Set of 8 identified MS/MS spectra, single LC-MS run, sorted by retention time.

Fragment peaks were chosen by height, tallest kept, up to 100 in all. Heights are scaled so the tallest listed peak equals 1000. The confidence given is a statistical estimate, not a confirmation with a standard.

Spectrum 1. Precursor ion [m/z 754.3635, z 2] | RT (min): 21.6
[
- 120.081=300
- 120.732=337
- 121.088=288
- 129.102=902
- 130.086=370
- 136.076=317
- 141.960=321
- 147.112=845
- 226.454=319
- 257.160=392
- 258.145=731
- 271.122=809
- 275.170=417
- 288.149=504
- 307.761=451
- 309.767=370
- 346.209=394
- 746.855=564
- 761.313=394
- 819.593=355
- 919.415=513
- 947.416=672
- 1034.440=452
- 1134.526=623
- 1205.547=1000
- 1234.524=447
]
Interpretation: MRPGVAC[+45.9877]SVSQAQK
Probability: 90%
Peak annotations: 129.102 y1-18, 147.112 y1, 271.122 b2-17, 258.145 y2-17, 947.416 b9, 288.149 b2, 1034.440 b10, 275.170 y2, 761.313 b7, 346.209 y3, 257.160 y2-18, 130.086 y1-17

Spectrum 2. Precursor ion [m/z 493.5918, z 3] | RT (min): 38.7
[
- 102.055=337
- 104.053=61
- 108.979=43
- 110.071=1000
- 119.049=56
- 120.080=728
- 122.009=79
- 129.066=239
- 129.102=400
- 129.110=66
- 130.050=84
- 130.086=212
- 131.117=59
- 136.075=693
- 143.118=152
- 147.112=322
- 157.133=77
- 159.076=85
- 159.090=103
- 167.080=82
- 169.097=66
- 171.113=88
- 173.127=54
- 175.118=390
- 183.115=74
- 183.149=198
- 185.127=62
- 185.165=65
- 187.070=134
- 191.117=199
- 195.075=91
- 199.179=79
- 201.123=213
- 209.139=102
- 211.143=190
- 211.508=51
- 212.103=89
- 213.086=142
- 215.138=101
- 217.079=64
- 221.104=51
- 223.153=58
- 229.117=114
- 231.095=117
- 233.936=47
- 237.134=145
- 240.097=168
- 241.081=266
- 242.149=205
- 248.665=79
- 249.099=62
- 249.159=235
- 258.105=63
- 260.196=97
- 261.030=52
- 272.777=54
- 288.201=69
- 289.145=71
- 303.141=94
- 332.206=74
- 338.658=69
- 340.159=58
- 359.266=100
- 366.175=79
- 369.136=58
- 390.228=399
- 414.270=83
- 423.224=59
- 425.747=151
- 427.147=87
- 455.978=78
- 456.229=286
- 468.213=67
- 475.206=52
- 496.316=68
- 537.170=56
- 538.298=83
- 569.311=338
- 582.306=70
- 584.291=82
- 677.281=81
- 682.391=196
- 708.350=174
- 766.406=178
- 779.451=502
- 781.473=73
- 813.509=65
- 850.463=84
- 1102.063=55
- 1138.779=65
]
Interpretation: EEEGALAPLLSHGR
Probability: 90%
Bond coverage: 6 of 13
Peak annotations: 110.071 immonium H, 779.451 y7, 390.228 y7^2, 175.118 y1, 569.311 y5, 102.055 a1, 456.229 y4, 241.081 b2-18, 242.149 int(GAL), 682.391 y6, 240.097 int(EGA-18), 425.747 y8^2, 231.095 a2, 427.147 b4-18, 258.105 int(EGA)

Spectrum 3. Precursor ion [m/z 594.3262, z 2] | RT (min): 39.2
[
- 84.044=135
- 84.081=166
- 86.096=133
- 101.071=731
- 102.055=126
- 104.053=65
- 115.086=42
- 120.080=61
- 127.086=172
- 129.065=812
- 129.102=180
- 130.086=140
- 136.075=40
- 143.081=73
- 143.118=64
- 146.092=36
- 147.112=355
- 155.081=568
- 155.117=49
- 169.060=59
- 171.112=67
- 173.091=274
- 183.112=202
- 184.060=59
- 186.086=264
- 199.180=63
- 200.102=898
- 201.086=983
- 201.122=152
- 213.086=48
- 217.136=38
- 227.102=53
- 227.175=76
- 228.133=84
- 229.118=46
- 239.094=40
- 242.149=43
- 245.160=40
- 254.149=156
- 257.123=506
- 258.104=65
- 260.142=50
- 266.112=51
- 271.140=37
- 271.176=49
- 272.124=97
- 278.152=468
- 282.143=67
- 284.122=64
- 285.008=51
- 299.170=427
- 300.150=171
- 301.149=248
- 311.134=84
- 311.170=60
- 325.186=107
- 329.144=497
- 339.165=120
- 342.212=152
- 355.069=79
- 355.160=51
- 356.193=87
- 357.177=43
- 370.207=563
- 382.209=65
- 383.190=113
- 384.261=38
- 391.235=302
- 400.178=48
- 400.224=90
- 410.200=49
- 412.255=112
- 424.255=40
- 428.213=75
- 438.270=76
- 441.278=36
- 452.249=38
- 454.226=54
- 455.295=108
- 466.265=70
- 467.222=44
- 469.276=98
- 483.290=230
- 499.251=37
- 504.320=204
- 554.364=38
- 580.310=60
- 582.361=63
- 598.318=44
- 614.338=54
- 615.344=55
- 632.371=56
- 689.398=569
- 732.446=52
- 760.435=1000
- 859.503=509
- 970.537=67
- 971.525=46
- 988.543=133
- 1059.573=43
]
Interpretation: GAAEVAGQLIMK
Probability: 99%
Bond coverage: 10 of 11
Peak annotations: 760.435 y7, 201.086 int(AE), 200.102 b3, 129.065 b2, 101.071 a2, 689.398 y6, 370.207 int(AGQL), 859.503 y8, 257.123 int(AGQ), 329.144 b4, 278.152 y2, 299.170 int(GQL), 147.112 y1, 391.235 y3, 173.091 int(AE-28), 186.086 int(GQ), 301.149 a4, 504.320 y4, 129.102 y1-18, 84.081 immonium K-17, 201.122 int(EV-28), 130.086 y1-17, 84.044 immonium E-18, 86.096 immonium L/I, 988.543 y9, 102.055 immonium E, 412.255 int(GQLI), 272.124 int(AAE), 356.193 int(VAGQ), 311.134 b4-18, 228.133 int(VAG), 227.175 int(LI), 428.213 b5, 143.081 int(AA), 171.112 int(VA), 970.537 y9-18, 104.053 immonium M, 143.118 int(VA-28), 199.180 int(LI-28), 632.371 y5, 615.344 y5-17, 260.142 y2-18, 410.200 b5-18, 229.118 int(EV), 971.525 y9-17, 242.149 int(QL), 357.177 int(EVAG), 1059.573 y10, 115.086 int(AA-28), 499.251 b6

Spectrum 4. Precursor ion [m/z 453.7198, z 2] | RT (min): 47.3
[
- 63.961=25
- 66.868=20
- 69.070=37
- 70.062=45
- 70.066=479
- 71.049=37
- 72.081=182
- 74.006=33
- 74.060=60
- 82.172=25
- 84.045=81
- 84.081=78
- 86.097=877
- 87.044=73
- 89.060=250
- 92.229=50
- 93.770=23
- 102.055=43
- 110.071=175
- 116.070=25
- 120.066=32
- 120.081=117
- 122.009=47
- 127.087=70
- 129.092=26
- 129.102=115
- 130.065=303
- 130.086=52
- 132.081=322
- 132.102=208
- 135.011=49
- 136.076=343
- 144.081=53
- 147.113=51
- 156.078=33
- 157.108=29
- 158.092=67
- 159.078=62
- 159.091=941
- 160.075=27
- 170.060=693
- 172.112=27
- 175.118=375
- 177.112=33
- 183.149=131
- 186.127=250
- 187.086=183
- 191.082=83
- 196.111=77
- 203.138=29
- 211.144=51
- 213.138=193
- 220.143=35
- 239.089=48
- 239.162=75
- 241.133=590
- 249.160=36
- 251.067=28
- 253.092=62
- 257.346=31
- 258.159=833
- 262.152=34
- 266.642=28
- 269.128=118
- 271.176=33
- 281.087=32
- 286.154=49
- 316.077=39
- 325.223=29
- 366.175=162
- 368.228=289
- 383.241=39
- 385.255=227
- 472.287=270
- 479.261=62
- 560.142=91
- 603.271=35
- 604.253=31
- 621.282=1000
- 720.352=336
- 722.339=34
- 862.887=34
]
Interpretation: WVC[+45.9877]SPLR
Probability: 90%
Peak annotations: 621.282 y5, 159.091 immonium W, 86.097 immonium L/I, 258.159 a2, 70.066 immonium P, 175.118 y1, 720.352 y6, 368.228 y3-17, 472.287 y4, 385.255 y3, 72.081 immonium V, 183.149 int(PL-28), 158.092 y1-17, 211.144 int(PL), 286.154 b2, 603.271 y5-18, 271.176 y2-17, 604.253 y5-17, 157.108 y1-18

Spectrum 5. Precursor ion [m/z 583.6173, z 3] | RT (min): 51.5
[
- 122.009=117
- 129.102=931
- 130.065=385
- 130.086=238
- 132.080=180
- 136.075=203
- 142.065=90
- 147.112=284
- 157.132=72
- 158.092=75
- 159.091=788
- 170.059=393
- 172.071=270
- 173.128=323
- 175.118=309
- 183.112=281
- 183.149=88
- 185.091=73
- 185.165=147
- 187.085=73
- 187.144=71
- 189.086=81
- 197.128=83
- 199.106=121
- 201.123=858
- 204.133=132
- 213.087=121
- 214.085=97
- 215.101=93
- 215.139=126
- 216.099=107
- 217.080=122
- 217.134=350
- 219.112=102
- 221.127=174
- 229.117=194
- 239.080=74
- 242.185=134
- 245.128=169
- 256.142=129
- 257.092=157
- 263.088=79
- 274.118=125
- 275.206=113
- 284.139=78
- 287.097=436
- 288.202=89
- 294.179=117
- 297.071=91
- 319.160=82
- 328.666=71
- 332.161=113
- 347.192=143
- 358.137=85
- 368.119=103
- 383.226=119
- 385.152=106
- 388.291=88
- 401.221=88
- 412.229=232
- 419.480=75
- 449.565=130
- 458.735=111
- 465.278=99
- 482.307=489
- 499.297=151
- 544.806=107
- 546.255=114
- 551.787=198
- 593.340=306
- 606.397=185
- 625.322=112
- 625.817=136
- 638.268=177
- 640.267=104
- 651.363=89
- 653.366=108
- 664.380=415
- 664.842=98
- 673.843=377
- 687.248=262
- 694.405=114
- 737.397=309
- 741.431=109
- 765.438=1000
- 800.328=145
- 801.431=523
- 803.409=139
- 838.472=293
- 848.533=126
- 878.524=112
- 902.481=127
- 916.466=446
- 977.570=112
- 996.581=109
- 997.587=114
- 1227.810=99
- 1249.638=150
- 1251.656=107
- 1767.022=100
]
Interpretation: WSEPFSVDHAGTFIR
Probability: 99%
Bond coverage: 10 of 14; Organism: Canis lupus
Peak annotations: 159.091 immonium W, 801.431 y7, 916.466 y8, 664.380 y6, 673.843 y12^2, 175.118 y1, 593.340 y5, 551.787 y10^2, 1249.638 y11, 449.565 y12^3, 274.118 b2, 546.255 int(PFSVD), 332.161 int(PFS), 625.322 y11^2, 458.735 y8^2, 385.152 b3-18, 664.842 y12-18^2, 288.202 y2, 401.221 y7^2, 158.092 y1-17

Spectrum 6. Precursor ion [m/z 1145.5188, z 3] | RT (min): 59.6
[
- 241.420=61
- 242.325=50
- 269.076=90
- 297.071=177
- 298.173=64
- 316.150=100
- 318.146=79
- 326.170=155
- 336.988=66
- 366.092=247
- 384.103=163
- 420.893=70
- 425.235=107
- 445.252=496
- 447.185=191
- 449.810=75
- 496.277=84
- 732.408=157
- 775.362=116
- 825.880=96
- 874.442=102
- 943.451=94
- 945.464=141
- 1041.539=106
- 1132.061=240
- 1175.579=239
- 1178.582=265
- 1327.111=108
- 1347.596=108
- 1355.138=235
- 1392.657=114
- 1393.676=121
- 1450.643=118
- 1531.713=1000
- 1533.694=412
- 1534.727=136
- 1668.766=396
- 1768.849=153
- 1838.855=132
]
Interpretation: C[+45.9877]FSIDNPGYEPEVVAVHPSGDMVAVGGTDGNVR
Probability: 90%
Peak annotations: 1531.713 y16, 445.252 y4, 1668.766 y17, 366.092 b3-18, 1132.061 y23^2, 1175.579 y12, 1355.138 y27^2, 447.185 int(PGYE), 297.071 b2, 384.103 b3, 326.170 int(PEV), 945.464 y10, 1838.855 y19, 775.362 y8, 425.235 int(PEVV), 874.442 y9, 316.150 int(SID), 825.880 y17-18^2, 269.076 a2, 496.277 int(PEVVA)

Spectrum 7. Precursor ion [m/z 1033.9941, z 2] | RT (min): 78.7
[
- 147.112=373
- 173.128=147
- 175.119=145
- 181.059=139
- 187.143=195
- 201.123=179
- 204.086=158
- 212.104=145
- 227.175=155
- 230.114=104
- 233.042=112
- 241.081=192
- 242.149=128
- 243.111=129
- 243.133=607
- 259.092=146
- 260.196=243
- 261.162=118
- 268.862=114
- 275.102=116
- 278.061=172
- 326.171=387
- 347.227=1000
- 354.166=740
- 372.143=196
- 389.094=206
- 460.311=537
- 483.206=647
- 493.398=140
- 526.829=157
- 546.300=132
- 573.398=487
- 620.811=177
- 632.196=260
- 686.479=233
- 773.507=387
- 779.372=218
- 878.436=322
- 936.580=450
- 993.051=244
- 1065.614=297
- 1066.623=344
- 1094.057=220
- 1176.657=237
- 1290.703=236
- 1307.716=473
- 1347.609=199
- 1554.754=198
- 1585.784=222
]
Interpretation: [-17.0265]-QEIEC[+45.9877]QNQEYSLLLSIK
Probability: 90%
Organism: Homo sapiens
Peak annotations: 347.227 y3, 354.166 b3, 483.206 b4, 243.133 int(EI), 460.311 y4, 573.398 y5, 1307.716 y11, 936.580 y8, 773.507 y7, 326.171 a3, 147.112 y1, 1066.623 y9 M+1, 1065.614 y9, 632.196 b5, 260.196 y2, 1176.657 y10-17, 1290.703 y11-17, 686.479 y6, 241.081 b2, 201.123 int(SL), 278.061 int(C[+45.9877]Q), 227.175 int(LL), 173.128 int(SL-28)

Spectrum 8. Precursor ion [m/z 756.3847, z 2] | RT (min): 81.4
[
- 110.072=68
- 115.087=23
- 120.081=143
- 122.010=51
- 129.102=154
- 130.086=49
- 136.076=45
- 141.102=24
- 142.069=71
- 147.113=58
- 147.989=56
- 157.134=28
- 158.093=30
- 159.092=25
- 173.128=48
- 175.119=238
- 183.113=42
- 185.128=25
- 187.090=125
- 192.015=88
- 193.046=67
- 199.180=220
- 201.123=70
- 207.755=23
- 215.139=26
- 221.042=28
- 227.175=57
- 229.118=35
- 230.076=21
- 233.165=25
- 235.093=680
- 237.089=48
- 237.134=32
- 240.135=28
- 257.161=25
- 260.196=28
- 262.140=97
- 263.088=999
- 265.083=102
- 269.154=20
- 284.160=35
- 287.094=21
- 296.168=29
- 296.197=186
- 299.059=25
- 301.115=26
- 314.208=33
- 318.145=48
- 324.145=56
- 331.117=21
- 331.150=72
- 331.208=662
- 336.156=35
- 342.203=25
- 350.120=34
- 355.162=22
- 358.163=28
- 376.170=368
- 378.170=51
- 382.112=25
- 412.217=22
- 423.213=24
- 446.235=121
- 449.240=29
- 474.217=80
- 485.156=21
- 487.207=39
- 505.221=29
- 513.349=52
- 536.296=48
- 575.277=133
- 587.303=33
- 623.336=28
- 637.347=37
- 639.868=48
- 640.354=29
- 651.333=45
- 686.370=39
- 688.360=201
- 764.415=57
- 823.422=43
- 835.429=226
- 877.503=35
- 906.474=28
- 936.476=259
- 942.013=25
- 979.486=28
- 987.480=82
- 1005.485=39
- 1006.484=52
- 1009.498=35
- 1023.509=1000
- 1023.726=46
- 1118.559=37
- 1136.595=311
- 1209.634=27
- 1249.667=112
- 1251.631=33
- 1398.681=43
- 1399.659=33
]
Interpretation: LC[+45.9877]LISTFLEDGVR
Probability: 90%
Organism: Canis lupus
Peak annotations: 1023.509 y9, 263.088 b2, 235.093 a2, 331.208 y3, 376.170 b3, 1136.595 y10, 936.476 y8, 175.119 y1, 835.429 y7, 199.180 int(LI-28), 688.360 y6, 296.197 int(LIS-18), 120.081 immonium F, 575.277 y5, 446.235 y4, 1249.667 y11, 201.123 int(IS), 227.175 int(LI), 1006.484 y9-17, 318.145 int(STF-18), 173.128 int(IS-28), 1398.681 y12, 183.113 int(IS-18), 336.156 int(STF), 314.208 int(LIS), 158.093 y1-17, 449.240 int(ISTF), 358.163 b3-18, 257.161 y2-17

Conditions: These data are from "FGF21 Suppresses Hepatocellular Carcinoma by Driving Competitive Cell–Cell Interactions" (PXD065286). The sample under study is from Canis lupus familiaris. The study asks how oncogenic hepatocytes trigger cell competition through FGF21, and whether S-nitrosylation of ASK1 drives this. This proteomics run maps S-nitrosylated cysteines on FLAG-tagged canine ASK1 from MDCK cells after tetracycline-induced Scrib knockdown. Conditions of this sample: strain: MDCK; material: cells; genotype: FLAG-tagged ASK1 stable expression with tetracycline-inducible Scrib shRNA; extract: biotin switch, anti-FLAG immunoprecipitation of ASK1, trypsin digest. Digestion enzyme: trypsin. Spectra were acquired on Q Exactive.